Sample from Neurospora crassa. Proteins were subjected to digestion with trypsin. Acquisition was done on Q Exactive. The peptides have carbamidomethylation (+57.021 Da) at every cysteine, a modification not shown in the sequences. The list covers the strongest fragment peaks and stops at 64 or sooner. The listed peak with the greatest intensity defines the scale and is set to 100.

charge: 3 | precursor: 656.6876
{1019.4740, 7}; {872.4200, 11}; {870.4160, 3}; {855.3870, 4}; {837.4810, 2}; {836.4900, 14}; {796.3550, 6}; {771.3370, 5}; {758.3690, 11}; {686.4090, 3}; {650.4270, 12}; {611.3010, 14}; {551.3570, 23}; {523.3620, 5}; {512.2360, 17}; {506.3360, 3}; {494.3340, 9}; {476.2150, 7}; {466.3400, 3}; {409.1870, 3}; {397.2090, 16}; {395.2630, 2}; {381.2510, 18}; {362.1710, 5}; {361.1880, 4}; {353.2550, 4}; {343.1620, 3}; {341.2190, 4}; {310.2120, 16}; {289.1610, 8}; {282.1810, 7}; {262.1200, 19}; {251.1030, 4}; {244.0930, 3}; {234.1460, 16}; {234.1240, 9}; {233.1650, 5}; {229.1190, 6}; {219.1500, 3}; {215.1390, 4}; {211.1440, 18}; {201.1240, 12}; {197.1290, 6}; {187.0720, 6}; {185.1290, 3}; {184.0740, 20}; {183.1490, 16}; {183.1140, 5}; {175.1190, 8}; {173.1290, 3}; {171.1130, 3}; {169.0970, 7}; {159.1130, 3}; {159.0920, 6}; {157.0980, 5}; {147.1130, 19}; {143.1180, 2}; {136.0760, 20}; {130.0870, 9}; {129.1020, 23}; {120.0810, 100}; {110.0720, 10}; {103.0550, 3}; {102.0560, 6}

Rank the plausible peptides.
PLVALGVADLFNFVDYSK
How sure: 99%

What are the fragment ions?
120.0810 (immonium F), 129.1020 (y1-H2O), 130.0870 (y1-NH3), 136.0760 (immonium Y), 143.1180 (internal-VA-CO), 147.1130 (y1), 157.0980 (internal-GV), 171.1130 (internal-VA), 183.1490 (a2), 185.1290 (internal-AL), 187.0720 (internal-AD), 201.1240 (internal-DL-CO), 211.1440 (b2), 229.1190 (internal-DL), 234.1240 (internal-FN-CO), 234.1460 (y2), 251.1030 (internal-YS), 262.1200 (internal-FN), 310.2120 (b3), 341.2190 (internal-VALG), 343.1620 (internal-GVAD), 353.2550 (a4), 361.1880 (internal-NFV), 362.1710 (internal-FVD), 381.2510 (b4), 397.2090 (y3), 409.1870 (internal-FNF), 466.3400 (a5), 476.2150 (internal-NFVD), 494.3340 (b5), 512.2360 (y4), 523.3620 (a6), 551.3570 (b6), 611.3010 (y5), 650.4270 (b7), 758.3690 (y6), 836.4900 (b9), 855.3870 (y7-NH3), 872.4200 (y7), 1019.4740 (y8)

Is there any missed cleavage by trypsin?
Missed cleavages: none.

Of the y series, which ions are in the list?
y1, y2, y3, y4, y5, y6, y7 and y8.

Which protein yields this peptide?
Phosphatidyl-N-methylethanolamine N-methyltransferase (chol-2, Q7S5W9), residues 2 to 19.

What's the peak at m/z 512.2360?
Identity of m/z 512.2360: y4 - the last 4 residues (DYSK), charge 1+.